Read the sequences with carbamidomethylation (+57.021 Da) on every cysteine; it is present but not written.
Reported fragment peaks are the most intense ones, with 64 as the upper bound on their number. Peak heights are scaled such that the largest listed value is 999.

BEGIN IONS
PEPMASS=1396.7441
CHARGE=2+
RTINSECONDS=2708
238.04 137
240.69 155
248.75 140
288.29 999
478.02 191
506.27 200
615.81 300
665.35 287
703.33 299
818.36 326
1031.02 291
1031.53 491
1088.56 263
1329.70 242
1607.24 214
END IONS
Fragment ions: 506.27: y4, 703.33: b5, 818.36: b6 +D, 1329.70: b11, 665.35: b11^2, 1031.02: b17^2, 1031.53: b17^2 isotope
Rank 1: RFFHDDITVVVIFIDNELLMVEK
Certainty: 60%
Competing matches: something else (prob. 40%)

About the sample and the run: Experimental condition: organism: Arabidopsis thaliana; strain: Columbia; material: native 2D gel piece of submerged culture medium; genotype: wild type; medium: B5 liquid medium with 1% sucrose; extract: in-gel Lys-C/trypsin digest. Digested with trypsin. The spectra come from Q Exactive, and fragmentation was by HCD.